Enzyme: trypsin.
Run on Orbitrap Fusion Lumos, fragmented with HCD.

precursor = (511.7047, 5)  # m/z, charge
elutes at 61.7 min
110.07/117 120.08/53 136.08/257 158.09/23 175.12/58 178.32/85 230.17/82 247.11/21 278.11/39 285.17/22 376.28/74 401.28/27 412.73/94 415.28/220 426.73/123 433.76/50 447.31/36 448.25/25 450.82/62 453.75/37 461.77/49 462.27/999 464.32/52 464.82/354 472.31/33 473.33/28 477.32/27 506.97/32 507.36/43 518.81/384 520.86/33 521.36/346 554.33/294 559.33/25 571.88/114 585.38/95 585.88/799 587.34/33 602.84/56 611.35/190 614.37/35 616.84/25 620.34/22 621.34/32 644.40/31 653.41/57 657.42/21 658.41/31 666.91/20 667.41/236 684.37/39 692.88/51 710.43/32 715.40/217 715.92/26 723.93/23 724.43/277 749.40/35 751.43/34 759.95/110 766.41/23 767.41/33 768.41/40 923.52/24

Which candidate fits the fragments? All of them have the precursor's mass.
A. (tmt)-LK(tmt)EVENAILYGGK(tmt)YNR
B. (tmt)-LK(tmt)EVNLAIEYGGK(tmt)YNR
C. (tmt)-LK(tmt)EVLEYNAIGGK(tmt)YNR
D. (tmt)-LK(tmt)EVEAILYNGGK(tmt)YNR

Answer: C ((tmt)-LK(tmt)EVLEYNAIGGK(tmt)YNR). Matched b and y ion counts: 6 for A, 6 for B, 15 for C and 6 for D.

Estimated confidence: confident, 99%
Fragment assignments: 136.08 (Y immonium), 158.09 (y1-NH3), 175.12 (y1), 230.17 (whole tag), 278.11 (internal-YN), 415.28 (b3++), 433.76 (y5++), 453.75 (y6-NH3++), 462.27 (y6++), 464.82 (b4++), 472.31 (internal-GGK(tmt)), 518.81 (y7++), 521.36 (b5++), 554.33 (y8++), 585.88 (b6++), 602.84 (y9-NH3++), 611.35 (y9++), 658.41 (b7-H2O++), 667.41 (b7++), 684.37 (y10-NH3++), 692.88 (y10++), 715.92 (b8-NH3++), 724.43 (b8++), 751.43 (b9-NH3++), 759.95 (b9++), 923.52 (y6)